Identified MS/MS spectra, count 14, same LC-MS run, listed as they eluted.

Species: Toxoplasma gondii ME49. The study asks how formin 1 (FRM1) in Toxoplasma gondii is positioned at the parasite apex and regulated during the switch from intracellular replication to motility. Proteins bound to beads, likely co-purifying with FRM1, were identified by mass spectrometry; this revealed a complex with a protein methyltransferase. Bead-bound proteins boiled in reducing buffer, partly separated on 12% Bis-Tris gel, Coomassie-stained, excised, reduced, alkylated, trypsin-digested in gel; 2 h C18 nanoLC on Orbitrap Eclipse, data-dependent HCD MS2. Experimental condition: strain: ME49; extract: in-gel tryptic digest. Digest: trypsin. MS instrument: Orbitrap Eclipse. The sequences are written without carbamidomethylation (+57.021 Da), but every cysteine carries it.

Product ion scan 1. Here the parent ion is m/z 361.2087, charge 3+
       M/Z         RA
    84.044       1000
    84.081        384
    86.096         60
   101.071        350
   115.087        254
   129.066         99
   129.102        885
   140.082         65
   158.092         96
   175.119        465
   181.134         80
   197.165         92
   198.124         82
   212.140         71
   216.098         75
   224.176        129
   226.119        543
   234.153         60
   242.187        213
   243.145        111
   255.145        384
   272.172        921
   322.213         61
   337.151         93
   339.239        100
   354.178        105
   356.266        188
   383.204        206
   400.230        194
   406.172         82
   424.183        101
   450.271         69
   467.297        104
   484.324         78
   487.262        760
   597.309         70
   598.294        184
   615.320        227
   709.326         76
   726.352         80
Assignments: 84.04 is imm Q-17, 84.08 is imm K-17, 86.10 is imm L/I, 101.07 is imm Q, 158.09 is y1-17, 175.12 is y1, 198.12 is int PQ-28, 216.10 is int QS, 224.18 is b2-18, 226.12 is int PQ, 234.15 is b4^2+, 242.19 is b2, 255.15 is y2-17, 272.17 is y2, 322.21 is b3-17, 339.24 is b3, 354.18 is int PQQ, 383.20 is y3-17, 400.23 is y3, 450.27 is b4-17, 467.30 is b4, 487.26 is y4, 597.31 is y5-18, 598.29 is y5-17, 615.32 is y5, 726.35 is y6-17
Likeliest peptide: KLPQQSQPR
Reliability: 0.99
Modified residues: none; Calculated mass: 1080.6040 Da; Bond coverage: 7 of 8; Protein: Transmembrane protein (TGME49_311230, A0A125YPQ0); Taxon: Toxoplasma gondii; Order not shown by the fragments: K1-L2

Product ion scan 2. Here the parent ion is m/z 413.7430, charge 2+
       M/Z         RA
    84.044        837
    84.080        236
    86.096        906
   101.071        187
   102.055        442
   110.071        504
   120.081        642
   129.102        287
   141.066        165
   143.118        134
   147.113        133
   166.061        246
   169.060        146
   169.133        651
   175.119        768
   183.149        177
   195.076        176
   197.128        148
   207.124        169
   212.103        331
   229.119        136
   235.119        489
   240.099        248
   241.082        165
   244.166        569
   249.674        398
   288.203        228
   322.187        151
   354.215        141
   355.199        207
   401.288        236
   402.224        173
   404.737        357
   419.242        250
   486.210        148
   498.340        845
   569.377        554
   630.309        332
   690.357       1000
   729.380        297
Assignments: 84.04 is imm E-18, 86.10 is imm L/I, 101.07 is a1, 102.06 is imm E, 175.12 is y1, 240.10 is b2-18, 241.08 is b2-17, 249.67 is y4^2+, 288.20 is y2, 401.29 is y3, 404.74 is parent-18^2+, 498.34 is y4, 569.38 is y5
Likeliest peptide: QEAPILR
Reliability: 0.99
Modified residues: none; Calculated mass: 825.4709 Da; Bond coverage: 5 of 6; Protein: CPSF A subunit region protein (TGME49_224280, S8GES7); Taxon: Toxoplasma gondii; Order not shown by the fragments: Q1-E2

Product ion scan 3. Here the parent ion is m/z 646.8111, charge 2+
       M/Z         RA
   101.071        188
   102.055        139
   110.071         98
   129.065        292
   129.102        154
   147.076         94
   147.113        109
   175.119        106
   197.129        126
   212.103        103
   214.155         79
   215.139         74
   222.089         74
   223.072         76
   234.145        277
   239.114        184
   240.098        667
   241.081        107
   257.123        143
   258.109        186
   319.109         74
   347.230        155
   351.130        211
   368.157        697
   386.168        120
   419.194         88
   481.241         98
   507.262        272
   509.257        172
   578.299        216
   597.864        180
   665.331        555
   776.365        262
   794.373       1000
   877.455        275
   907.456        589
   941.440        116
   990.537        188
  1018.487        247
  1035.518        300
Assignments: 101.07 is imm Q, 102.06 is a1, 129.10 is y1-18, 147.11 is y1, 234.15 is y2, 240.10 is b2-18, 241.08 is b2-17, 257.12 is int QQ, 258.11 is b2, 319.11 is int SAC, 347.23 is y3, 368.16 is b3-18, 386.17 is b3, 481.24 is b4-18, 507.26 is y4, 509.26 is y9-18^2+, 578.30 is y5, 665.33 is y6, 776.37 is y7-18, 794.37 is y7, 907.46 is y8, 1018.49 is y9-17, 1035.52 is y9
Likeliest peptide: EQQIESACLSK
Reliability: 0.99
Modified residues: only the fixed ones; Calculated mass: 1291.6078 Da; Bond coverage: 9 of 10; Protein: Uncharacterized protein (TGME49_299250, A0A125YUL4); Taxon: Toxoplasma gondii; Order not shown by the fragments: E1-Q2

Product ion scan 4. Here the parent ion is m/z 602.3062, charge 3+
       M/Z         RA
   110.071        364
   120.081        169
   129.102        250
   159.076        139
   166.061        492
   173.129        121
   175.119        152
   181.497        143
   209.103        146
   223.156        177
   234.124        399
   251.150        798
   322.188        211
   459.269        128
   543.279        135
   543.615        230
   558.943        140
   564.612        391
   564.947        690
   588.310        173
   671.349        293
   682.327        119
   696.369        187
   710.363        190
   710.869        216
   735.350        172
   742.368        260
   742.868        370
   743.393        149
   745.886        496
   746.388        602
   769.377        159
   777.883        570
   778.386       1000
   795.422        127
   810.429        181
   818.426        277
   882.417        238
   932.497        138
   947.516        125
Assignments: 110.07 is imm H, 120.08 is imm F, 175.12 is y1, 223.16 is a2, 251.15 is b2, 322.19 is b3, 459.27 is y4, 564.61 is y15^3+, 564.95 is y15^3+ isotope, 588.31 is y5, 671.35 is y6-64, 710.36 is y13-64^2+, 710.87 is y13-64^2+ isotope, 735.35 is y6, 742.37 is y13^2+, 742.87 is y13^2+ isotope, 745.89 is y14-64^2+, 746.39 is y14-64^2+ isotope, 769.38 is y14-17^2+, 777.88 is y14^2+, 778.39 is y14^2+ isotope, 882.42 is y7
Likeliest peptide: IHAGSLTDKFM(ox)ENVAR
Reliability: 0.90
Modified residues: oxidation on M11; Calculated mass: 1803.8938 Da; Bond coverage: 8 of 15; Protein: Microtubule-binding protein (TGME49_249990, A0A125YQ73); Taxon: Toxoplasma gondii; Order not shown by the fragments: G4-K9, N13-A15

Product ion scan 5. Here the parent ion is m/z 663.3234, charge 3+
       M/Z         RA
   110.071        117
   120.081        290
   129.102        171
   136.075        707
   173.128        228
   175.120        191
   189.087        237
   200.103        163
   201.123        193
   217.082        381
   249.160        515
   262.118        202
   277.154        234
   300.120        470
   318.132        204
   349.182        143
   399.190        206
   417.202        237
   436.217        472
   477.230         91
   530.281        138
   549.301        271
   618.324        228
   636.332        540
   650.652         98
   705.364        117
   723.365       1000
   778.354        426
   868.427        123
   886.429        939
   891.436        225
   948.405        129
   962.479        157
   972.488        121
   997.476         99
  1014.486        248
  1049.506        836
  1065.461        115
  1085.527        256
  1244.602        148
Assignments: 136.08 is imm Y, 173.13 is int TV-28, 175.12 is y1, 189.09 is a2, 200.10 is int AQ, 201.12 is int TV, 217.08 is b2, 300.12 is b3-18, 318.13 is b3, 349.18 is y3, 399.19 is b4-18, 417.20 is b4, 436.22 is y4, 530.28 is b5, 549.30 is y5, 618.32 is y6-18, 636.33 is y6, 705.36 is y7-18, 723.37 is y7, 868.43 is y8-18, 886.43 is y8, 1014.49 is y9, 1085.53 is y10
Likeliest peptide: SETVLSQGTAQYSSLSSSR
Reliability: 0.99
Modified residues: none; Calculated mass: 1986.9494 Da; Bond coverage: 13 of 18; Protein: Uncharacterized protein (TGME49_225690, S8G5U5); Taxon: Toxoplasma gondii; Order not shown by the fragments: S1-E2, S6-T9
Another precursor seems to contribute: YISALCGSLGER/2 at m/z 663.33, with 277.15 is b2, 778.35 is y7, 891.44 is y8, 962.48 is y9, 1049.51 is y10

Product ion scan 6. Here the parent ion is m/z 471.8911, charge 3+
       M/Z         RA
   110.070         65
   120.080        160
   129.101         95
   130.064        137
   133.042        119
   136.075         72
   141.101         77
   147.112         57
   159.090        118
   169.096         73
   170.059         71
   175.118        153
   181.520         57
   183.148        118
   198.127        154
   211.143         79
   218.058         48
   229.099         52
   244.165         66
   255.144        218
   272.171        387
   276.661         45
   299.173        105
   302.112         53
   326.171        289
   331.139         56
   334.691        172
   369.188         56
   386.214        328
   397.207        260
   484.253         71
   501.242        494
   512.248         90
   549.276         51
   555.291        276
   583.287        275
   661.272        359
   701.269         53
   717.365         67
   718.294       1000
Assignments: 133.04 is imm C(cam), 141.10 is a2, 159.09 is imm W, 169.10 is b2, 175.12 is y1, 183.15 is int PI-28, 211.14 is int PI, 218.06 is int GC, 255.14 is y2-17, 272.17 is y2, 302.11 is int DW, 326.17 is int PID, 331.14 is y5^2+, 369.19 is y3-17, 386.21 is y3, 397.21 is b4, 501.24 is y4, 512.25 is int PIDW, 555.29 is a5, 583.29 is b5, 661.27 is y5, 701.27 is y6-17, 718.29 is y6
Likeliest peptide: APIDWIGCDNPR
Reliability: 0.99
Modified residues: only the fixed ones; Calculated mass: 1412.6507 Da; Bond coverage: 9 of 11; Protein: Rhoptry kinase family protein ROP39 (ROP39, S8F1L0); Taxon: Toxoplasma gondii; Order not shown by the fragments: A1-P2, I3-D4

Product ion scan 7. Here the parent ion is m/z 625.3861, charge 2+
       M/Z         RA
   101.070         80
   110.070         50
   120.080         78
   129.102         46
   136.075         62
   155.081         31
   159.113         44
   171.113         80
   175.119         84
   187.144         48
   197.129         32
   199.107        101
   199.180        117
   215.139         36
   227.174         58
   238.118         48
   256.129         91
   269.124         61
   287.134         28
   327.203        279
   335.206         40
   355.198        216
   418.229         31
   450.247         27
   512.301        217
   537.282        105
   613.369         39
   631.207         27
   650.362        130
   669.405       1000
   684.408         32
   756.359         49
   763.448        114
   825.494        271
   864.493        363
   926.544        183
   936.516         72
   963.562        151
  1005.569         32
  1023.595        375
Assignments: 101.07 is imm Q, 155.08 is int PG, 171.11 is int PT-28, 175.12 is y1, 197.13 is int VP, 199.11 is int PT, 199.18 is a2, 227.17 is b2, 238.12 is int PTG-18, 256.13 is int PTG, 335.21 is y6^2+, 355.20 is int PTGV, 512.30 is y10^2+, 669.41 is y6, 825.49 is y8, 926.54 is y9, 1023.60 is y10
Likeliest peptide: LLPTGVPGQVLR
Reliability: 0.90
Modified residues: none; Calculated mass: 1248.7554 Da; Bond coverage: 5 of 11; Protein: TPPC8 first Ig-like domain-containing protein (TGME49_214610, S8GDL9); Taxon: Toxoplasma gondii; Order not shown by the fragments: G5-V6, P7-L11

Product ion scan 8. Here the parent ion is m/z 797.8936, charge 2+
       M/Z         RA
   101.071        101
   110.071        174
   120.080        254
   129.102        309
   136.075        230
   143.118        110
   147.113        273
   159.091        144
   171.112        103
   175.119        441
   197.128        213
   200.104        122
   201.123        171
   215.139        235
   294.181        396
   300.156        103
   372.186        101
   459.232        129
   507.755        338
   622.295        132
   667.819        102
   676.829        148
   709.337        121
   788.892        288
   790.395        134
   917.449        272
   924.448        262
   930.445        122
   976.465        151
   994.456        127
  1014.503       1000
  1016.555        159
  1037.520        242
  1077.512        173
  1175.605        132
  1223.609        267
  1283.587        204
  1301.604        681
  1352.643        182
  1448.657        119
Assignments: 120.08 is imm F, 129.10 is y1-18, 147.11 is y1, 159.09 is imm W, 215.14 is a2, 294.18 is y2, 667.82 is y10-18^2+, 676.83 is y10^2+, 788.89 is parent-18^2+, 924.45 is y7, 1037.52 is y8, 1223.61 is y9, 1283.59 is b10-18, 1301.60 is b10, 1352.64 is y10, 1448.66 is b11
Likeliest peptide: ELEWITREEDFK
Reliability: 0.99
Modified residues: none; Calculated mass: 1593.7675 Da; Bond coverage: 6 of 11; Protein: PWI domain-containing protein (TGME49_270770, S8EYE3); Taxon: Toxoplasma gondii; Order not shown by the fragments: E1-L2, T6-D10

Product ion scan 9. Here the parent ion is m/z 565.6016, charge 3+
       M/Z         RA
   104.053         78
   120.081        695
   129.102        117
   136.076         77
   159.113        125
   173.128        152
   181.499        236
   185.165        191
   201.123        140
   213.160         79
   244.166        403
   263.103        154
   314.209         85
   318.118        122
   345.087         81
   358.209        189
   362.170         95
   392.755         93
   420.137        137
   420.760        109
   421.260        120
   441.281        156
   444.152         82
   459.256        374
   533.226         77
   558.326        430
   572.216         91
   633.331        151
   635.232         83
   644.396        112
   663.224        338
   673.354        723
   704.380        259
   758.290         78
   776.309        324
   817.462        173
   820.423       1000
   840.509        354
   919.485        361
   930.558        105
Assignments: 120.08 is imm F, 129.10 is y1-18, 173.13 is int VT-28, 185.17 is int VL-28, 201.12 is int VT, 213.16 is int VL, 244.17 is y2, 263.10 is int FD, 358.21 is y3, 362.17 is int VFD, 420.14 is int CCV, 459.26 is y4, 533.23 is int CCVL, 558.33 is y5, 635.23 is a6, 663.22 is b6, 673.35 is y6, 776.31 is b7, 820.42 is y7, 919.49 is y8
Likeliest peptide: GADCCVLVFDVTNPK
Reliability: 0.99
Modified residues: only the fixed ones; Calculated mass: 1693.7804 Da; Bond coverage: 8 of 14; Protein: GTPase RAB7 (RAB7, A0A125YNJ9); Taxon: Toxoplasma gondii; Order not shown by the fragments: G1-V6, P14-K15

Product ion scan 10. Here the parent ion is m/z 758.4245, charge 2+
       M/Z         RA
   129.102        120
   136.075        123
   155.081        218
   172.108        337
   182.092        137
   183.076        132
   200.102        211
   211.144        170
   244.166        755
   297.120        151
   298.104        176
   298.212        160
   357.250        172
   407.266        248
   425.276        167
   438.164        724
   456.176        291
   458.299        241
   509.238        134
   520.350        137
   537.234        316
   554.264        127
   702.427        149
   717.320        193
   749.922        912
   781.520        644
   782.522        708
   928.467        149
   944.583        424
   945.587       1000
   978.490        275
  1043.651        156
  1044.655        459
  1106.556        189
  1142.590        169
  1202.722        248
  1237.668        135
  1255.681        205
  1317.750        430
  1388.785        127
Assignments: 129.10 is y1-18, 136.08 is imm Y, 172.11 is a2, 182.09 is b2-18, 183.08 is b2-17, 200.10 is b2, 211.14 is int PL, 244.17 is y2, 297.12 is b3-18, 298.10 is b3-17, 357.25 is y3, 425.28 is int PLIT, 456.18 is b5-17, 458.30 is y4, 717.32 is b7-18, 781.52 is y7, 944.58 is y8, 1043.65 is y9
Likeliest peptide: QADGTVYPLITLPK
Reliability: 0.99
Modified residues: none; Calculated mass: 1514.8344 Da; Bond coverage: 7 of 13; Protein: Uncharacterized protein (TGME49_217510, S8G8Y2); Taxon: Toxoplasma gondii; Order not shown by the fragments: Q1-A2, D3-T5, P8-I10, P13-K14

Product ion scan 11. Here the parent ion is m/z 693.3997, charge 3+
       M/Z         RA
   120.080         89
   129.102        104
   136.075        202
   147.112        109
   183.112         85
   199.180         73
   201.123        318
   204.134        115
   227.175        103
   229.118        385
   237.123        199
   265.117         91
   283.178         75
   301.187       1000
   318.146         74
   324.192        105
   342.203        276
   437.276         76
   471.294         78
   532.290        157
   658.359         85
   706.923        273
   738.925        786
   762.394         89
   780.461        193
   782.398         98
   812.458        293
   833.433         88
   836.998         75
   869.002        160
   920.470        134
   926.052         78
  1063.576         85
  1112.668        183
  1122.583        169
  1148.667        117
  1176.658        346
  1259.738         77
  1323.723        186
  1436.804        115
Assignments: 120.08 is imm F, 129.10 is y1-18, 147.11 is y1, 199.18 is int IL-28, 201.12 is a2, 204.13 is y2, 227.18 is int IL, 229.12 is b2, 283.18 is y3-18, 301.19 is y3, 324.19 is b3-18, 342.20 is b3, 437.28 is b4-18, 471.29 is y5, 706.92 is y14-64^2+, 738.93 is y14^2+, 780.46 is y15-64^2+, 812.46 is y15^2+, 837.00 is y16-64^2+, 869.00 is y16^2+
Likeliest peptide: EVILFPAM(ox)RPQPLVGIPGK
Reliability: 0.90
Modified residues: oxidation on M8; Calculated mass: 2077.1758 Da; Bond coverage: 8 of 18; Protein: Lysine--tRNA ligase (TGME49_205710, S8F2I2); Taxon: Toxoplasma gondii; Order not shown by the fragments: E1-V2, P6-V14, G15-I16

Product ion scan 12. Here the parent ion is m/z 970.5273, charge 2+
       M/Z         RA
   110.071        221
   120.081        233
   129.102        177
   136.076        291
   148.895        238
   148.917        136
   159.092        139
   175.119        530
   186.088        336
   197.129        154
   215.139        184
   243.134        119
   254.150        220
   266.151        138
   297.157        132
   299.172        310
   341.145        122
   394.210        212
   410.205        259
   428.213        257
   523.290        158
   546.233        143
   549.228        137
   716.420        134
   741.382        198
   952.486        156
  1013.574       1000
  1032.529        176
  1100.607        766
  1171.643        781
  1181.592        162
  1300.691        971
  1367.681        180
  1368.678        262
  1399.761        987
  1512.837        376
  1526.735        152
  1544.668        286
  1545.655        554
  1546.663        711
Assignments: 175.12 is y1, 186.09 is int GQ, 215.14 is a2, 243.13 is b2, 299.17 is int LGQ, 410.21 is b4-18, 428.21 is b4, 523.29 is b5-18, 1013.57 is y9, 1100.61 is y10, 1171.64 is y11, 1300.69 is y12, 1399.76 is y13, 1512.84 is y14
Likeliest peptide: ELGQIVEASPSLNSLLNR
Reliability: 0.90
Modified residues: none; Calculated mass: 1939.0375 Da; Bond coverage: 8 of 17; Protein: Transmembrane protein (TGME49_278030, S8GAL4); Taxon: Toxoplasma gondii; Order not shown by the fragments: E1-L2, G3-Q4, P10-N17

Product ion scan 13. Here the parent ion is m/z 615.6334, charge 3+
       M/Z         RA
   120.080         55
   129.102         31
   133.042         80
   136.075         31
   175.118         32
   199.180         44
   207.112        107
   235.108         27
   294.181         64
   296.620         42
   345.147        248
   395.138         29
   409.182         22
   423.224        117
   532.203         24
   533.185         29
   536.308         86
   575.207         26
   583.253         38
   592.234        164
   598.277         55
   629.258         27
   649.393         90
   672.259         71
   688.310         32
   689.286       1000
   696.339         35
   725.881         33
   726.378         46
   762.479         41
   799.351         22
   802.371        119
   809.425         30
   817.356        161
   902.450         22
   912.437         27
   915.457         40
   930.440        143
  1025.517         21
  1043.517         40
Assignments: 120.08 is imm F, 133.04 is imm C(cam), 175.12 is y1, 207.11 is a2, 235.11 is b2, 294.18 is int PPV, 296.62 is y4^2+, 345.15 is y5^2+, 395.14 is b3, 423.22 is int PPVE, 536.31 is int PPVEL, 575.21 is y4-17, 592.23 is y4, 649.39 is int PPVELL, 672.26 is y5-17, 688.31 is b6, 689.29 is y5, 725.88 is y12^2+, 726.38 is y12^2+ isotope, 799.35 is b7-18, 802.37 is y6, 817.36 is b7, 902.45 is a8, 912.44 is b8-18, 915.46 is y7, 930.44 is b8, 1025.52 is b9-18, 1043.52 is b9
Likeliest peptide: SFCPPVELLIPPCCR
Reliability: 0.99
Modified residues: only the fixed ones; Calculated mass: 1843.8783 Da; Bond coverage: 9 of 14; Protein: Uncharacterized protein (TGME49_235340, S8EWI7); Taxon: Toxoplasma gondii; Order not shown by the fragments: S1-F2, P4-V6, P12-C14

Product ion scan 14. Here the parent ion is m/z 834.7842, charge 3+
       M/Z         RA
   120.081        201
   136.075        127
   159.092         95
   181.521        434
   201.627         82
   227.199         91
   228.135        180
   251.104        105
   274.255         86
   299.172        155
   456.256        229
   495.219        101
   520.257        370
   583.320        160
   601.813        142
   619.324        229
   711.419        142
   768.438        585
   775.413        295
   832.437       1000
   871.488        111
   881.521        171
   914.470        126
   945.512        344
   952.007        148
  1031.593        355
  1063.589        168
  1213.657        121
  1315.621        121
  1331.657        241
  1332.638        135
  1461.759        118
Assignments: 120.08 is imm F, 228.14 is b2, 299.17 is b3, 456.26 is y4-64, 520.26 is y4, 583.32 is b7, 619.32 is y5, 711.42 is y7-64, 768.44 is y8-64, 775.41 is y7, 832.44 is y8, 881.52 is y9-64, 914.47 is b10-18, 945.51 is y9, 952.01 is y18-17^2+, 1331.66 is b14
Likeliest peptide: VQAAGGVFTTVNGELLLGGVVPM(ox)TR
Reliability: 0.90
Modified residues: oxidation on M23; Calculated mass: 2501.3312 Da; Bond coverage: 9 of 24; Protein: protein-serine/threonine phosphatase (PP2CHN, S8F9U5); Taxon: Toxoplasma gondii; Order not shown by the fragments: V1-Q2, A4-V7, F8-E14, G19-V20, P22-R25